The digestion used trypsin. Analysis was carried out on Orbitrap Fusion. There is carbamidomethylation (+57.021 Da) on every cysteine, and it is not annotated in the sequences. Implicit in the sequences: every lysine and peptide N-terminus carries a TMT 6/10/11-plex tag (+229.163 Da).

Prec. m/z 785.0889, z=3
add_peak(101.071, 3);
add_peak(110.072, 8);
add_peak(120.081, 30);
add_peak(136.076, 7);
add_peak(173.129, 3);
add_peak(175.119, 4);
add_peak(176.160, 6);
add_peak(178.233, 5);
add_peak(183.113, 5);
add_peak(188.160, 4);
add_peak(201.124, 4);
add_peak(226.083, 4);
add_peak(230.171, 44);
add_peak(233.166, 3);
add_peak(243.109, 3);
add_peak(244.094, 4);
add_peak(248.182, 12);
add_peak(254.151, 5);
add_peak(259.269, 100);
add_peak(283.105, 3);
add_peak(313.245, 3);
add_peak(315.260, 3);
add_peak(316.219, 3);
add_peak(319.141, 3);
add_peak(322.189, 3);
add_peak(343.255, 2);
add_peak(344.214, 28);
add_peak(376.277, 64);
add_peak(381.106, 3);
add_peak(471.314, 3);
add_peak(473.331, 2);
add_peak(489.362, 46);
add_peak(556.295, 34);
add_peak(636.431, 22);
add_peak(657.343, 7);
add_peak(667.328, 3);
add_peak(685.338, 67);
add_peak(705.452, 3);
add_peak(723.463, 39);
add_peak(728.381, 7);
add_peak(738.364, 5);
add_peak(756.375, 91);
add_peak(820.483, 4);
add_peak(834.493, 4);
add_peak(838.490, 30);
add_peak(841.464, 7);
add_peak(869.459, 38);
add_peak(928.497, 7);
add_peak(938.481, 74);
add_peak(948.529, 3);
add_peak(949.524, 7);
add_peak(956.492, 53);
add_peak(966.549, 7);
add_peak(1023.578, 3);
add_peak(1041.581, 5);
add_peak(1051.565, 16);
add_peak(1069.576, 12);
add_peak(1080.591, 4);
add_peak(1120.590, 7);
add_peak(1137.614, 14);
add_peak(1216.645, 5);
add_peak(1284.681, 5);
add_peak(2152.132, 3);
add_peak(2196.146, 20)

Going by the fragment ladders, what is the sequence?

The 3+ precursor ion, m/z 785.0889, has neutral mass 2352.245 Da.

y fragments, read from the C-terminus, starting with one water and one proton (19.018):
y1 376.277: +357.259 = K(+229.16)
y2 489.362: +113.085 = L/I
y3 636.431: +147.069 = F
y4 723.463: +87.032 = S
y5 838.490: +115.027 = D
y6 966.549: +128.059 = Q
y7 1080.591: +114.042 = N
y8 1137.614: +57.023 = G
y9 1284.681: +147.067 = F
Gap from the last y ion to MH+: 1068.57 = an unresolved gap

Starting from a proton (1.007), the b series reads from the N-terminus:
b1 344.214: +343.207 = N with the terminal +229.16
b3 556.295: +212.081 = perhaps D + P (order unknown)
b4 685.338: +129.043 = E
b5 756.375: +71.037 = A
b6 869.459: +113.084 = L/I
b7 956.492: +87.033 = S
b8 1069.576: +113.084 = L/I
b9 1216.645: +147.069 = F

Result: N[gap 212.081]EALSLFGNQDSFLK, incomplete where a mass is shown. Each L may be isoleucine.

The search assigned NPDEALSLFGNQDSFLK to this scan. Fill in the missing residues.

The gap of 212.081 is PD, calculated 212.080.
Total: 2352.237 Da calculated, 2352.245 Da from the precursor.

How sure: 99%
Ion assignments: [(101.071, "immonium Q"), (120.081, "immonium F"), (173.129, "LS-CO internal"), (183.113, "LS-H2O internal"), (201.124, "LS internal"), (230.171, "tag ion"), (243.109, "NQ internal"), (244.094, "QD internal"), (316.219, "a1"), (319.141, "FGN internal"), (344.214, "b1"), (376.277, "y1"), (489.362, "y2"), (556.295, "b3"), (636.431, "y3"), (657.343, "a4"), (667.328, "b4-H2O"), (685.338, "b4"), (705.452, "y4-H2O"), (723.463, "y4"), (728.381, "a5"), (738.364, "b5-H2O"), (756.375, "b5"), (820.483, "y5-H2O"), (838.490, "y5"), (841.464, "a6"), (869.459, "b6"), (928.497, "a7"), (938.481, "b7-H2O"), (949.524, "y6-NH3"), (956.492, "b7"), (966.549, "y6"), (1041.581, "a8"), (1051.565, "b8-H2O"), (1069.576, "b8"), (1080.591, "y7"), (1120.590, "y8-NH3"), (1137.614, "y8"), (1216.645, "b9"), (1284.681, "y9")]